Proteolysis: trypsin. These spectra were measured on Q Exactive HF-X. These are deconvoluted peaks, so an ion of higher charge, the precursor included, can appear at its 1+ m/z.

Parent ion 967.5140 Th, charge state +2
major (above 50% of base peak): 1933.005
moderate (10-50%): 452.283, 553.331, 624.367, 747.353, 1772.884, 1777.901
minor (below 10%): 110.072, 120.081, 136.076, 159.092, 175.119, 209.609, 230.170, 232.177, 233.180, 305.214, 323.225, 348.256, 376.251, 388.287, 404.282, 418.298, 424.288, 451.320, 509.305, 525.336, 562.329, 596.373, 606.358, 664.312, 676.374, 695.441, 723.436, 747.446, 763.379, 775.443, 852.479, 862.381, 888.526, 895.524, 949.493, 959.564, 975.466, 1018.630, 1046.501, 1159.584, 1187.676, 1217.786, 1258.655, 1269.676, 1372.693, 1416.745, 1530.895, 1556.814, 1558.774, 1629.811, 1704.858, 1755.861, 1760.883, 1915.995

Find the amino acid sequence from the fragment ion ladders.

At charge 2+, a precursor m/z of 967.5140 gives a neutral mass of 1933.013 Da.

Take water plus a proton (19.018) as the start and read the y series from the C-terminus:
y1 175.119: +156.101 = R
y? 747.353: +572.234 = an unresolved gap
y? 862.381: +115.028 = D
y? 975.466: +113.085 = L/I
y? 1046.501: +71.035 = A
y? 1159.584: +113.083 = L/I
y? 1258.655: +99.071 = V
y? 1372.693: +114.038 = N
y? 1558.774: +186.081 = W
From the last y ion to the whole peptide (MH+): 375.25 = A with the terminal +304.21

b series, read from the N-terminus, starting from a proton (1.007):
b1 376.251: +375.244 = A with the terminal +304.21
b2 562.329: +186.078 = W
b3 676.374: +114.045 = N
b4 775.443: +99.069 = V
b5 888.526: +113.083 = L/I
b6 959.564: +71.038 = A
b8 1187.676: +228.112 = a gap consistent with D + L/I, or E + V, or M + P

Result: [TMTpro]-AWNVLALD[572.234 Da]R, incomplete where a mass is shown. Mass does not tell L from I, so L stands for either.

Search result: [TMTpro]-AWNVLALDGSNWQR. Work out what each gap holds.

- GSNWQ: calculated 572.234, observed 572.234
Total: 1933.013 Da calculated, 1933.013 Da from the precursor.

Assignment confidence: secure, 99%
Fragment annotation: y1+ 175.119 | y6+ 747.353 | y7+ 862.381 | y8+ 975.466 | y9+ 1046.501 | y10+ 1159.584 | y11+ 1258.655 | y12+ 1372.693 | y13+ 1558.774 | b1+ 376.251 | b2+ 562.329 | b3+ 676.374 | b4+ 775.443 | b5+ 888.526 | b6+ 959.564 | b8+ 1187.676 | a1+ 348.256 | a4+ 747.446 | immonium W 159.092 | intact tag 305.214